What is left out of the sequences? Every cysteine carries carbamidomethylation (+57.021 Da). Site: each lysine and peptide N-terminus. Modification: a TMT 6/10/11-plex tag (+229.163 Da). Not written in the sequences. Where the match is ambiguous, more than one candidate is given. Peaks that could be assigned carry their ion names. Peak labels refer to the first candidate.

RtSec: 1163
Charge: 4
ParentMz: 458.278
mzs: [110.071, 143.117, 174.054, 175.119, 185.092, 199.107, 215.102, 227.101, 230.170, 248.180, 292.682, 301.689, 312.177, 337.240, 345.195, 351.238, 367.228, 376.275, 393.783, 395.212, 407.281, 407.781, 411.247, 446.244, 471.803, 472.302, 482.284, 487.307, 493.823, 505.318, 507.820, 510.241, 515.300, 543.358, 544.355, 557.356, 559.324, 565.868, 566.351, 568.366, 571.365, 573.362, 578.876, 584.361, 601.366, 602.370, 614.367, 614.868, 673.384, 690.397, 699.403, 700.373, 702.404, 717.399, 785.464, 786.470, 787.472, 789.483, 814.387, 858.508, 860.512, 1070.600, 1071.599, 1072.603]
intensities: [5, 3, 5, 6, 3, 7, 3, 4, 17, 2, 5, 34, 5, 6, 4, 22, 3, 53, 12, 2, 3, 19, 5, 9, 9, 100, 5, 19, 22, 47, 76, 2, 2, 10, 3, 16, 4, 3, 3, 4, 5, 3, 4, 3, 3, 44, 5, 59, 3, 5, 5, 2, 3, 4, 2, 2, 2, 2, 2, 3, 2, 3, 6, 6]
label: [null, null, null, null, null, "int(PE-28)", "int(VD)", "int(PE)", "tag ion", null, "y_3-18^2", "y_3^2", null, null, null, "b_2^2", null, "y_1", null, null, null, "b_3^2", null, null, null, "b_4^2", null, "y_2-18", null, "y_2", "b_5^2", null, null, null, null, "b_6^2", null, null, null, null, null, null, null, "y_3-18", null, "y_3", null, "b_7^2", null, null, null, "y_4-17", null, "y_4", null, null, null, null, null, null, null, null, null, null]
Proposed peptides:
#1 NKIEAVDPEK (very high)
Mods: only the fixed ones
Chemical formula: C73[13C]12H143N16[15N]3O24
Share of listed intensity explained: 72%
Bonds covered: 8 of 9
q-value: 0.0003
From protein: MLP-like protein 43 (MLP43, Q9SSK5)
Precursor neutral mass: 1829.083 Da
Residues whose order the peaks leave open: N1-K2

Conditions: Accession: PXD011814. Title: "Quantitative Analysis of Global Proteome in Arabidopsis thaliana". The sample comes from Arabidopsis thaliana. Sample conditions: material: seedling. The peptides result from digestion with trypsin. The fragmentation method was HCD, and the measurements were made on Q Exactive.